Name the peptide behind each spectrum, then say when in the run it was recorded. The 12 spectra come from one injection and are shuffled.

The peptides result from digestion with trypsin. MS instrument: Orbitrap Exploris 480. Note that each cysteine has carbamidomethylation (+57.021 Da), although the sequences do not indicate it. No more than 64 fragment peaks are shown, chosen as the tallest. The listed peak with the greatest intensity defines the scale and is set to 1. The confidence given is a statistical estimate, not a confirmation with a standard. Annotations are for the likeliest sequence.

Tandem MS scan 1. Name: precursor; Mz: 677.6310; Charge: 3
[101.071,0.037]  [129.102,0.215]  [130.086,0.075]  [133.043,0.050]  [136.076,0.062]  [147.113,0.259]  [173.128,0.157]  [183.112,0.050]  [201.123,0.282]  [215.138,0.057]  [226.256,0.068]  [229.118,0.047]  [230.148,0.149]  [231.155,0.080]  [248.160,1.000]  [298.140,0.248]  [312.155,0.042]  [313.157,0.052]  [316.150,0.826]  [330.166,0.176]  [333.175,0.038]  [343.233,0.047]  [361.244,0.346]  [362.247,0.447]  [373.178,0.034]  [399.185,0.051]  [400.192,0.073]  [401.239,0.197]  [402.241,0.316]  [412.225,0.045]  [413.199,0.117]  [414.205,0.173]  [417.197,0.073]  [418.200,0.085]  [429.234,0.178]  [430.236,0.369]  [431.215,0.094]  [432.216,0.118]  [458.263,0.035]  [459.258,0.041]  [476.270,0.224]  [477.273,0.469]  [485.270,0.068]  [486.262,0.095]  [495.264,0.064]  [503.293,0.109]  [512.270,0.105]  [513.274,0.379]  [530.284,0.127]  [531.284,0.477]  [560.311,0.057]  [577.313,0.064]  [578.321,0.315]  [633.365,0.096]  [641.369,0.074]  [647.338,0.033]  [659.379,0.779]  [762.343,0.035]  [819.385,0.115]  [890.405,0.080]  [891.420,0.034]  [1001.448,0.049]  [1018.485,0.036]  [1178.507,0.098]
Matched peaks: [(147.113, "y1 +K"), (333.175, "y3 +AD"), (647.338, "y6 +DAK"), (819.385, "y8 +GD"), (890.405, "y9 +A"), (1018.485, "y10 +Q"), (1178.507, "y11 +C"), (201.123, "b2 +LS"), (316.150, "b3 +D"), (129.102, "y1-H2O"), (130.086, "y1-NH3"), (373.178, "y7-NH3²⁺"), (1001.448, "y10-NH3"), (183.112, "b2-H2O"), (298.140, "b3-H2O"), (173.128, "a2"), (101.071, "imm. Q"), (133.043, "imm. C(cam)"), (136.076, "imm. Y")]
Call: LSDAGM[Oxidation]YVCQAGDDAKADK
Match confidence: 99%
RT: 14.6 min

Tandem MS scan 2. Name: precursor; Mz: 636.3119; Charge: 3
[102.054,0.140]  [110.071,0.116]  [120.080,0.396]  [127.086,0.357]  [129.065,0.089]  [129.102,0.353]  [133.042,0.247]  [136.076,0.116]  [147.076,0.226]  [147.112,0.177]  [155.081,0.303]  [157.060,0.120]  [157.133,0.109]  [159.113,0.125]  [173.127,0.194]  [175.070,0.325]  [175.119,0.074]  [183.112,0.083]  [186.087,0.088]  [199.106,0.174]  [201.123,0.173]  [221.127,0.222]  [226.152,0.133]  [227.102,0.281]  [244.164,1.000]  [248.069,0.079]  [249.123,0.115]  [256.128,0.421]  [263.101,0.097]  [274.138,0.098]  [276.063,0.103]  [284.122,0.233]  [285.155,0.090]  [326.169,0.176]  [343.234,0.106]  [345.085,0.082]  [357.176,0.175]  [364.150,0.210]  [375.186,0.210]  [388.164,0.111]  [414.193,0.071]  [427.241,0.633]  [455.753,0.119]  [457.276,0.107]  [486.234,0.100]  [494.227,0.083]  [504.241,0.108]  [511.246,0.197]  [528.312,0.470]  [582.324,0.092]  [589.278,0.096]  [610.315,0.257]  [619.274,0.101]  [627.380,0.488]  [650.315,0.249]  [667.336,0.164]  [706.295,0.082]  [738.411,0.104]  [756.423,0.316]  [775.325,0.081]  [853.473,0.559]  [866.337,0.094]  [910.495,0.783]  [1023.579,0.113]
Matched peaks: [(147.112, "y1 +K"), (244.164, "y2 +P"), (343.234, "y3 +V"), (457.276, "y4 +N"), (528.312, "y5 +A"), (627.380, "y6 +V"), (756.423, "y7 +E"), (853.473, "y8 +P"), (427.241, "y8²⁺"), (910.495, "y9 +G"), (455.753, "y9²⁺"), (1023.579, "y10 +L"), (175.070, "b2 +SS"), (274.138, "b3 +V"), (375.186, "b4 +T"), (129.102, "y1-H2O"), (226.152, "y2-H2O"), (738.411, "y7-H2O"), (157.060, "b2-H2O"), (256.128, "b3-H2O"), (357.176, "b4-H2O"), (504.241, "b5-H2O"), (619.274, "b6-H2O"), (866.337, "b8-H2O"), (147.076, "a2"), (127.086, "int(GP-CO)"), (155.081, "int(GP)"), (173.127, "int(VT-CO)"), (183.112, "int(VT-H2O)"), (186.087, "int(AN)"), (199.106, "int(PE-CO)"), (201.123, "int(VT)"), (221.127, "int(TF-CO)"), (227.102, "int(PE)"), (248.069, "int(CS)"), (249.123, "int(TF)"), (263.101, "int(FD)"), (276.063, "int(DC)"), (284.122, "int(GPE)"), (285.155, "int(VAN)"), (326.169, "int(PEV)"), (364.150, "int(TFD)"), (511.246, "int(PEVAN)"), (610.315, "int(PEVANV)"), (102.054, "imm. E"), (120.080, "imm. F"), (133.042, "imm. C(cam)")]
Call: SSVTFDCSLGPEVANVPK
Match confidence: 99%
RT: 25.6 min

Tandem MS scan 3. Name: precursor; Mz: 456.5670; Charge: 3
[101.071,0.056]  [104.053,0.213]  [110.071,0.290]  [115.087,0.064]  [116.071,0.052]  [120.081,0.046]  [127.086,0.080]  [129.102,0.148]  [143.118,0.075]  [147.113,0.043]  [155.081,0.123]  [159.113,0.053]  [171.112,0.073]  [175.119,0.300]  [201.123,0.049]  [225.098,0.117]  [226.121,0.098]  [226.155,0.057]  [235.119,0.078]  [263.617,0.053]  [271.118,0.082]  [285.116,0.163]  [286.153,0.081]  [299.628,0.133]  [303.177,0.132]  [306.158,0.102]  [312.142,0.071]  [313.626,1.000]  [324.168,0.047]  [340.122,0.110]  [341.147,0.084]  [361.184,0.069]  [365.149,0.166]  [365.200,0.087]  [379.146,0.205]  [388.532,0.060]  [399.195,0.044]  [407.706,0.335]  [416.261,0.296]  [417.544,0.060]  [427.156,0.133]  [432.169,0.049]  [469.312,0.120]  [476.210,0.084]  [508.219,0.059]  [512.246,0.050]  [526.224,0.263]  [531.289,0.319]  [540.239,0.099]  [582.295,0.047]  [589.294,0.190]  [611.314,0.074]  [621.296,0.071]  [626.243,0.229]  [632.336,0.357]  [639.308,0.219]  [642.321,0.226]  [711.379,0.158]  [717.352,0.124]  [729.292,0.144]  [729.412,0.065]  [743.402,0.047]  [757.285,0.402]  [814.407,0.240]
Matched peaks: [(175.119, "y1 +R"), (303.177, "y2 +Q"), (416.261, "y3 +I"), (531.289, "y4 +D"), (632.336, "y5 +T"), (365.200, "y6²⁺ +P"), (324.168, "b3 +VSH"), (526.224, "b5 +SD"), (263.617, "b5²⁺"), (639.308, "b6 +L"), (286.153, "y2-NH3"), (711.379, "y6-H2O"), (582.295, "y10-H2O²⁺"), (306.158, "b3-H2O"), (508.219, "b5-H2O"), (621.296, "b6-H2O"), (159.113, "a2"), (611.314, "a6"), (340.122, "int(HSD)"), (427.156, "int(SHSD)"), (101.071, "imm. Q"), (110.071, "imm. H")]
Call: VSHSDLPTDIQR
Match confidence: 99%
RT: 13.1 min

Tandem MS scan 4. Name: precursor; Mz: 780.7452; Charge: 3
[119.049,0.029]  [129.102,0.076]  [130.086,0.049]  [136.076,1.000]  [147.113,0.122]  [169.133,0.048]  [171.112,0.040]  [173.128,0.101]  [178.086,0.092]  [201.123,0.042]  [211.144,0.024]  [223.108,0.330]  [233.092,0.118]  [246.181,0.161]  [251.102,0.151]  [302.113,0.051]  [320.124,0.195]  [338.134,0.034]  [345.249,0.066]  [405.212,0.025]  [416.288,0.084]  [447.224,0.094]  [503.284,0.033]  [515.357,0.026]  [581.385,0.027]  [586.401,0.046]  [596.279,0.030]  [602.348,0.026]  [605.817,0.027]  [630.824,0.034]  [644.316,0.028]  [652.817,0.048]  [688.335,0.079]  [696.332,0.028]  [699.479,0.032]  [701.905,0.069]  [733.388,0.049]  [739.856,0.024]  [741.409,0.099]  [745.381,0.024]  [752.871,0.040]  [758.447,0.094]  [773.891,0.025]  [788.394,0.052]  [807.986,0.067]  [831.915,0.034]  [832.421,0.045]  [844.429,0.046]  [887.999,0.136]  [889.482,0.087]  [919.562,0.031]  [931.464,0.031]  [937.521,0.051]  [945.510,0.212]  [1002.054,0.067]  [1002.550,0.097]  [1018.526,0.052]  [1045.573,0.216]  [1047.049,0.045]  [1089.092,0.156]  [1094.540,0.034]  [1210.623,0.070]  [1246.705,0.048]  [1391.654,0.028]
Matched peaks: [(147.113, "y1 +K"), (246.181, "y2 +V"), (345.249, "y3 +V"), (173.128, "y3²⁺"), (416.288, "y4 +A"), (515.357, "y5 +V"), (586.401, "y6 +A"), (699.479, "y7 +L"), (919.562, "y9 +GY"), (1246.705, "y12 +PTE"), (701.905, "y13²⁺ +R"), (758.447, "y14²⁺ +L"), (807.986, "y15²⁺ +V"), (887.999, "y16²⁺ +C"), (945.510, "y17²⁺ +D"), (1002.054, "y18²⁺ +L"), (1045.573, "y19²⁺ +S"), (1089.092, "y20²⁺ +S"), (251.102, "b2 +YS"), (338.134, "b3 +S"), (1094.540, "b9"), (739.856, "b13²⁺"), (129.102, "y1-H2O"), (130.086, "y1-NH3"), (233.092, "b2-H2O"), (320.124, "b3-H2O"), (223.108, "a2"), (171.112, "int(AV)"), (201.123, "int(SL)"), (405.212, "int(GYLA)"), (136.076, "imm. Y"), (1002.550, "y18²⁺ iso1")]
Call: YSSLDCVLRPTEGYLAVAVVK
Match confidence: 99%
RT: 29.0 min

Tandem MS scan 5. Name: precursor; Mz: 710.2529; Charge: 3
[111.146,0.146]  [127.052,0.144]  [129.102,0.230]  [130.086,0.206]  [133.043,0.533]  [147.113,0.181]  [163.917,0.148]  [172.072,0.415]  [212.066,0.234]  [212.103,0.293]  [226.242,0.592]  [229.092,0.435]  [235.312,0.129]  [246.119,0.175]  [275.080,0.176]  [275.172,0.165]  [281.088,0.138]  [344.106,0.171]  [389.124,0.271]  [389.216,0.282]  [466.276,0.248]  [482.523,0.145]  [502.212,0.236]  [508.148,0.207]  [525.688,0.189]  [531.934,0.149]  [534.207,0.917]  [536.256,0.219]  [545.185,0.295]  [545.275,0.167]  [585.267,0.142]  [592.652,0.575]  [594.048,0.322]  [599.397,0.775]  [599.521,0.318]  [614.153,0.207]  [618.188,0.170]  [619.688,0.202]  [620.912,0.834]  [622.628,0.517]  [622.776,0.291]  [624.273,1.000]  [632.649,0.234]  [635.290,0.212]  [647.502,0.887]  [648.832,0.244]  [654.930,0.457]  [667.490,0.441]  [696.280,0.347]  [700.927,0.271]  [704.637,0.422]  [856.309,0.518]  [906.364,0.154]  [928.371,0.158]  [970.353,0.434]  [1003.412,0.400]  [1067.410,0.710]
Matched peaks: [(147.113, "y1 +K"), (275.172, "y2 +Q"), (389.216, "y3 +N"), (696.280, "y5 +CM[Oxidation]"), (856.309, "y6 +C"), (970.353, "y7 +N"), (1067.410, "y8 +P"), (534.207, "y8²⁺"), (172.072, "b2 +NG"), (229.092, "b3 +G"), (389.124, "b4 +C"), (129.102, "y1-H2O"), (130.086, "y1-NH3"), (1003.412, "y8-CH4SO"), (212.066, "b3-NH3"), (275.080, "int(GGC)"), (133.043, "imm. C(cam)")]
Call: NGGCCGGNGNNPNCCM[Oxidation]NQK
Match confidence: 99%
RT: 5.0 min

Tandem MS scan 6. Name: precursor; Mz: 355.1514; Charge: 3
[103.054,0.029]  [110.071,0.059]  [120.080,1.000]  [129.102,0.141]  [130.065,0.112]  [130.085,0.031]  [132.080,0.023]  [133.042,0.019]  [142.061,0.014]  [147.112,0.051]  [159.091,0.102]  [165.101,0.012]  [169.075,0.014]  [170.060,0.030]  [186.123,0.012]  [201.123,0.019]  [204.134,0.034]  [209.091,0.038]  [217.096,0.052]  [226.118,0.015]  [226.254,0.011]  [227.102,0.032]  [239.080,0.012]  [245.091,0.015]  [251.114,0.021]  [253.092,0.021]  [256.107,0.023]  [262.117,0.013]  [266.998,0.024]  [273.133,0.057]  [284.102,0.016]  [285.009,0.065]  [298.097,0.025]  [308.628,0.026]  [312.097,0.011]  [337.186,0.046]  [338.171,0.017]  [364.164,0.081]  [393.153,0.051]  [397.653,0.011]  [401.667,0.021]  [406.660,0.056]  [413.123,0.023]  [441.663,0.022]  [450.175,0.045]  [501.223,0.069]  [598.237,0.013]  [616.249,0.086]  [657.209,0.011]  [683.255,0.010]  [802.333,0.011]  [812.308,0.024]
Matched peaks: [(147.112, "y1 +K"), (204.134, "y2 +G"), (364.164, "y3 +C"), (501.223, "y4 +H"), (251.114, "y4²⁺"), (616.249, "y5 +D"), (308.628, "y5²⁺"), (802.333, "y6 +W"), (401.667, "y6²⁺"), (262.117, "b2 +FN"), (129.102, "y1-H2O"), (130.085, "y1-NH3"), (186.123, "y2-H2O"), (598.237, "y5-H2O"), (393.153, "y6-NH3²⁺"), (450.175, "y7-NH3²⁺"), (245.091, "b2-NH3"), (683.255, "b5-NH3"), (253.092, "int(DH)"), (298.097, "int(HC)"), (413.123, "int(DHC)"), (110.071, "imm. H"), (120.080, "imm. F"), (133.042, "imm. C(cam)"), (159.091, "imm. W")]
Call: FNWDHCGK
Match confidence: 99%
RT: 12.8 min

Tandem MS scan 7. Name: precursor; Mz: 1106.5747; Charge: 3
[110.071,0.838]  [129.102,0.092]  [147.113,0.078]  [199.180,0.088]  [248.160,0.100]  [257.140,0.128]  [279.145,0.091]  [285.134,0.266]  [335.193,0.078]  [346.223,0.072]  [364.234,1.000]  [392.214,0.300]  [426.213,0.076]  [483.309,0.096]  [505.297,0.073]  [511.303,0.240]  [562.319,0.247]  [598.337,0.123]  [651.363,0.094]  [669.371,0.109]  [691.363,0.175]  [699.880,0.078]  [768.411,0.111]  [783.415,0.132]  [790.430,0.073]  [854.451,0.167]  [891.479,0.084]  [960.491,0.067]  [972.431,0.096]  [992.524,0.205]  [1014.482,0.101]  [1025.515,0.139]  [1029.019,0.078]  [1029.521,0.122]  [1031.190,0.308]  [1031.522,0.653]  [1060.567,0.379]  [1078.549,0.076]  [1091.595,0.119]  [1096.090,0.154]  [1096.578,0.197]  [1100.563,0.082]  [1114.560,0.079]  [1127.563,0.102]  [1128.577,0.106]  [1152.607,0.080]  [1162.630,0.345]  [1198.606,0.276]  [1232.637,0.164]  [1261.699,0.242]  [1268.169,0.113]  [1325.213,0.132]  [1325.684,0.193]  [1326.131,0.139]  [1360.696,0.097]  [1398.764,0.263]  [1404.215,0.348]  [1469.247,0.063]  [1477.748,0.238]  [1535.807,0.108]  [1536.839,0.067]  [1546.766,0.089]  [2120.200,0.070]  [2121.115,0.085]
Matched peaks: [(147.113, "y1 +K"), (248.160, "y2 +T"), (335.193, "y3 +S"), (392.214, "y4 +G"), (505.297, "y5 +I"), (562.319, "y6 +G"), (691.363, "y7 +E"), (790.430, "y8 +V"), (891.479, "y9 +T"), (992.524, "y10 +T"), (1091.595, "y11 +V"), (1162.630, "y12 +A"), (1261.699, "y13 +V"), (1398.764, "y14 +H"), (699.880, "y14²⁺"), (1535.807, "y15 +H"), (768.411, "y15²⁺"), (1060.567, "y20²⁺"), (1096.090, "y21²⁺ +A"), (1232.637, "y23²⁺ +CL"), (1360.696, "y26²⁺ +ANA"), (1404.215, "y27²⁺ +S"), (1477.748, "y28²⁺ +F"), (1031.190, "y29³⁺ +H"), (364.234, "b3 +IIH"), (511.303, "b4 +F"), (598.337, "b5 +S"), (669.371, "b6 +A"), (783.415, "b7 +N"), (854.451, "b8 +A"), (1014.482, "b9 +C"), (1127.563, "b10 +L"), (1198.606, "b11 +A"), (960.491, "b17²⁺"), (1029.019, "b18²⁺ +H"), (1078.549, "b19²⁺ +V"), (129.102, "y1-H2O"), (1469.247, "y28-NH3²⁺"), (346.223, "b3-H2O"), (651.363, "b6-H2O"), (199.180, "a2"), (483.309, "a4"), (1100.563, "parent-H2O³⁺"), (257.140, "int(HF-CO)"), (285.134, "int(HF)"), (110.071, "imm. H"), (1029.521, "b18²⁺ iso1"), (1031.522, "y29³⁺ iso1")]
Call: IIHFSANACLAPICTLHHVAVTTVEGIGSTK
Match confidence: 99%
RT: 28.3 min

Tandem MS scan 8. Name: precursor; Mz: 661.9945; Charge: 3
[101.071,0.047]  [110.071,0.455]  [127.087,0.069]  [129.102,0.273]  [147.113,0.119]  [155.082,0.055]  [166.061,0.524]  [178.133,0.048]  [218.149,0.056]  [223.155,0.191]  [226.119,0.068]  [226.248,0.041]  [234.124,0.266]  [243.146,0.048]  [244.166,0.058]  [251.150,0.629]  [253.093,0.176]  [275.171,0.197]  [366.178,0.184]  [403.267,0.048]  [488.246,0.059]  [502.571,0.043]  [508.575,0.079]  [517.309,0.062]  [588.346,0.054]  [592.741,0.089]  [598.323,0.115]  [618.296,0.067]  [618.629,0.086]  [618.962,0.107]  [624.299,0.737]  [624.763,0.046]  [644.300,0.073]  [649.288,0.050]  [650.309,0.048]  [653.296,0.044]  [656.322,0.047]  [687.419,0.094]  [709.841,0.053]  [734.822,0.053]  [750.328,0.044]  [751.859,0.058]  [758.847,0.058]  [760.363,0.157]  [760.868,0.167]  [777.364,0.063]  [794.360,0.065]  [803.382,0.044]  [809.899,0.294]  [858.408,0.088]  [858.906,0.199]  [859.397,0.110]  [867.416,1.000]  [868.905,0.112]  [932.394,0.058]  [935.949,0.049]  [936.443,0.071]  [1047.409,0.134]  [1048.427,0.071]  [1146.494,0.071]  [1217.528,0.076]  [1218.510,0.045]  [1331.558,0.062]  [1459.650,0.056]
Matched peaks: [(147.113, "y1 +K"), (218.149, "y2 +A"), (275.171, "y3 +G"), (403.267, "y4 +K"), (517.309, "y5 +N"), (588.346, "y6 +A"), (687.419, "y7 +V"), (709.841, "y13²⁺"), (760.363, "y14²⁺ +T"), (809.899, "y15²⁺ +V"), (867.416, "y16²⁺ +D"), (935.949, "y17²⁺ +H"), (624.299, "y17³⁺"), (251.150, "b2 +IH"), (366.178, "b3 +D"), (649.288, "b11²⁺"), (129.102, "y1-H2O"), (751.859, "y14-NH3²⁺"), (858.408, "y16-H2O²⁺"), (858.906, "y16-NH3²⁺"), (223.155, "a2"), (656.322, "parent-NH3³⁺"), (243.146, "int(NK)"), (253.093, "int(HD)"), (101.071, "imm. Q"), (110.071, "imm. H"), (760.868, "y14²⁺ iso1"), (936.443, "y17²⁺ iso1")]
Call: IHDVTGRDCQDVANKGAK
Match confidence: 99%
RT: 7.7 min

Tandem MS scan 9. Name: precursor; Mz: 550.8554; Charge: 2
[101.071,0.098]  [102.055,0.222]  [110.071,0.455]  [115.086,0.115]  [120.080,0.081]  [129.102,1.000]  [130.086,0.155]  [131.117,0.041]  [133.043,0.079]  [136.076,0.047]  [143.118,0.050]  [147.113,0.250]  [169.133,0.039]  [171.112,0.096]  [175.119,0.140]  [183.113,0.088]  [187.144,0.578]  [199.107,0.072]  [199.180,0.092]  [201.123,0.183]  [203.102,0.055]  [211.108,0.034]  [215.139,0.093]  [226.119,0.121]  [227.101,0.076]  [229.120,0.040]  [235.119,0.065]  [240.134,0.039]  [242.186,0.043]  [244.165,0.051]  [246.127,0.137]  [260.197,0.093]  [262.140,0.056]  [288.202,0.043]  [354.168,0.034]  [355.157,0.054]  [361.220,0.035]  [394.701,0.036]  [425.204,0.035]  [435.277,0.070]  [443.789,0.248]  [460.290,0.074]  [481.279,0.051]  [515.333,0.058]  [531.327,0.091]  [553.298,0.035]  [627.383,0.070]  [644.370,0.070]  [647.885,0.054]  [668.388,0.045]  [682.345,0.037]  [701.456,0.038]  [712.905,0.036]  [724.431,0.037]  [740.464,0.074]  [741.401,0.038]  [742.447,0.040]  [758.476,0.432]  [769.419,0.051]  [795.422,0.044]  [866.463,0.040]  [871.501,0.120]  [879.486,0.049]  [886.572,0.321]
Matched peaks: [(147.113, "y1 +K"), (260.197, "y2 +L"), (701.456, "y6"), (758.476, "y7 +G"), (886.572, "y8 +K"), (443.789, "y8²⁺"), (215.139, "b2 +TL"), (742.447, "b7"), (129.102, "y1-H2O"), (130.086, "y1-NH3"), (242.186, "y2-H2O"), (740.464, "y7-H2O"), (435.277, "y8-NH3²⁺"), (724.431, "b7-H2O"), (187.144, "a2"), (101.071, "imm. Q")]
Call: TLKGLQTVLK
Match confidence: 99%
RT: 17.0 min

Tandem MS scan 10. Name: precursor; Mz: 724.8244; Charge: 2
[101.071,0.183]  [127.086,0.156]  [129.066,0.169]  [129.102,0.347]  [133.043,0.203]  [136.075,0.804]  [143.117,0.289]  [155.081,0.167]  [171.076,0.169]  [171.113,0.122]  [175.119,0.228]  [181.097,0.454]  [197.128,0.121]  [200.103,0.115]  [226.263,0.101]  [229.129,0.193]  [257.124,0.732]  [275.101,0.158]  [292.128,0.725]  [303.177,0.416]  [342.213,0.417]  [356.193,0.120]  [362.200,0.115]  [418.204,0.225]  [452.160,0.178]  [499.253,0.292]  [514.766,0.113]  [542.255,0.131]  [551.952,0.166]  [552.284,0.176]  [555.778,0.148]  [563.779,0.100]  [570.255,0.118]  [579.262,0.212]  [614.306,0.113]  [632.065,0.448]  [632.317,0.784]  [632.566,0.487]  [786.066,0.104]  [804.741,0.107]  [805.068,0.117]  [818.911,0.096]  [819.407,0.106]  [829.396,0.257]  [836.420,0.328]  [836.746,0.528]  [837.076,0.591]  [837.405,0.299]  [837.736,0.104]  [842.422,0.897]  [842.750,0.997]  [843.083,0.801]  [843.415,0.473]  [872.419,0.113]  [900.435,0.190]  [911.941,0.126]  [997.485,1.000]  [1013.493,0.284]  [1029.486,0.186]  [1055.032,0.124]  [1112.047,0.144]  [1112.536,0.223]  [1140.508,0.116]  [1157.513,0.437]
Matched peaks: [(362.200, "y4"), (499.253, "y5 +H"), (829.396, "y8 +GCL"), (900.435, "y9 +A"), (997.485, "y10 +P"), (1157.513, "y11 +C"), (579.262, "y11²⁺"), (292.128, "b2 +YQ"), (452.160, "b3 +C"), (129.102, "y1-H2O"), (570.255, "y11-H2O²⁺"), (275.101, "b2-NH3"), (101.071, "imm. Q"), (133.043, "imm. C(cam)"), (136.075, "imm. Y")]
Call: YQCPAGCLHSGAK
Match confidence: 99%
RT: 10.0 min

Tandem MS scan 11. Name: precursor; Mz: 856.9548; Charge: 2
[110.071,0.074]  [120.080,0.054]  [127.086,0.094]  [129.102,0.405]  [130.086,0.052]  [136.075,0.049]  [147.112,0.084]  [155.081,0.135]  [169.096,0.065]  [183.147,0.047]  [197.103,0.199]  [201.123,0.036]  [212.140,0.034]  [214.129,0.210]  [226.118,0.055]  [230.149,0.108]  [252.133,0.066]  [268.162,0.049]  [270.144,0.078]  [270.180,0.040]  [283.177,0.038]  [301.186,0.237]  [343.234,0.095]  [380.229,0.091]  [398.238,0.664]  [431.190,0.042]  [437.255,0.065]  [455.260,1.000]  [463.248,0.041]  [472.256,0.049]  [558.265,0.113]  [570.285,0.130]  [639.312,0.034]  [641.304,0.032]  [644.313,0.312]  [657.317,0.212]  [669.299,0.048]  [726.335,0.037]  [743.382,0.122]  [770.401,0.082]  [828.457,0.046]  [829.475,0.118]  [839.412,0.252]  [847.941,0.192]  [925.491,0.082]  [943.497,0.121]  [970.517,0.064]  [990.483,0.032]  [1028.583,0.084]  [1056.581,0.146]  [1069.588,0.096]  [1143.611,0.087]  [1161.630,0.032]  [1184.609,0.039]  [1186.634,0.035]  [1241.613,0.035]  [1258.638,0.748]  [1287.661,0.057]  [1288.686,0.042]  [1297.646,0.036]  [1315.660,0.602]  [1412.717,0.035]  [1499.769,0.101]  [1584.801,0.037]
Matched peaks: [(147.112, "y1 +K"), (301.186, "y3 +PG"), (398.238, "y4 +P"), (455.260, "y5 +G"), (570.285, "y6 +D"), (657.317, "y7 +S"), (770.401, "y8 +L"), (970.517, "y10 +LS"), (1069.588, "y11 +V"), (1184.609, "y12 +D"), (1499.769, "y15 +PFA"), (214.129, "b2 +GR"), (644.313, "b6"), (743.382, "b7 +V"), (943.497, "b9 +LS"), (472.256, "b9²⁺"), (1056.581, "b10 +L"), (1143.611, "b11 +S"), (1258.638, "b12 +D"), (1315.660, "b13 +G"), (1412.717, "b14 +P"), (129.102, "y1-H2O"), (130.086, "y1-NH3"), (283.177, "y3-H2O"), (380.229, "y4-H2O"), (639.312, "y7-H2O"), (197.103, "b2-NH3"), (925.491, "b9-H2O"), (463.248, "b9-H2O²⁺"), (1241.613, "b12-NH3"), (1297.646, "b13-H2O"), (1028.583, "a10"), (1287.661, "a13"), (847.941, "parent-H2O²⁺"), (127.086, "int(GP-CO)"), (155.081, "int(GP)"), (201.123, "int(LS)"), (252.133, "int(GPP)"), (431.190, "int(PFAD)"), (120.080, "imm. F")]
Call: GRPFADVLSLSDGPPGK
Match confidence: 99%
RT: 24.7 min

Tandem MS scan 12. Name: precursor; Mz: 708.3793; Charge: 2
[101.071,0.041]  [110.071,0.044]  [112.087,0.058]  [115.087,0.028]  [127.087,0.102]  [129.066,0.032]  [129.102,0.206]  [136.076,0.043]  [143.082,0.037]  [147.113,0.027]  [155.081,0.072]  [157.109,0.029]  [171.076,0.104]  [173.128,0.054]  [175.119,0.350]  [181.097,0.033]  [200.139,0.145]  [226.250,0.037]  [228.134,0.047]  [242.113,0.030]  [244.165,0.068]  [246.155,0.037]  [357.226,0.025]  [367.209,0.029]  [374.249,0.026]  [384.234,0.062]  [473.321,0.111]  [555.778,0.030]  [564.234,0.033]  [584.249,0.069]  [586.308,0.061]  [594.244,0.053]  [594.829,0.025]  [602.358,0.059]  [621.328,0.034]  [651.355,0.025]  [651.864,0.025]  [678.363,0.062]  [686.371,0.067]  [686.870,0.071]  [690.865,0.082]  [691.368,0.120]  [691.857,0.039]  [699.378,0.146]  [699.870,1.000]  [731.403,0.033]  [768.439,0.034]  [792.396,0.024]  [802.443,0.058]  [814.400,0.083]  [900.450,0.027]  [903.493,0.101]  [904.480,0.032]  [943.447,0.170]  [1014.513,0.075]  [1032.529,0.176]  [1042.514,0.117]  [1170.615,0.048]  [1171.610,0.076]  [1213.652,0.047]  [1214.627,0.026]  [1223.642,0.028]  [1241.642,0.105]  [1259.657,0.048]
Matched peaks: [(175.119, "y1 +R"), (246.155, "y2 +A"), (374.249, "y3 +K"), (473.321, "y4 +V"), (602.358, "y5 +E"), (731.403, "y6 +E"), (802.443, "y7 +A"), (903.493, "y8 +T"), (1032.529, "y9 +E"), (594.829, "y10²⁺ +R"), (651.355, "y11²⁺ +L"), (228.134, "b2 +NL"), (384.234, "b3 +R"), (814.400, "b7"), (943.447, "b8 +E"), (1042.514, "b9 +V"), (1170.615, "b10 +K"), (1241.642, "b11 +A"), (621.328, "b11²⁺"), (157.109, "y1-H2O"), (357.226, "y3-NH3"), (1014.513, "y9-H2O"), (1171.610, "y10-NH3"), (586.308, "y10-NH3²⁺"), (367.209, "b3-NH3"), (1223.642, "b11-H2O"), (200.139, "a2"), (1213.652, "a11"), (699.378, "parent-H2O²⁺"), (699.870, "parent-NH3²⁺"), (112.087, "imm. R-NH3")]
Call: NLRETAEEVKAR
Match confidence: 90%
RT: 9.9 min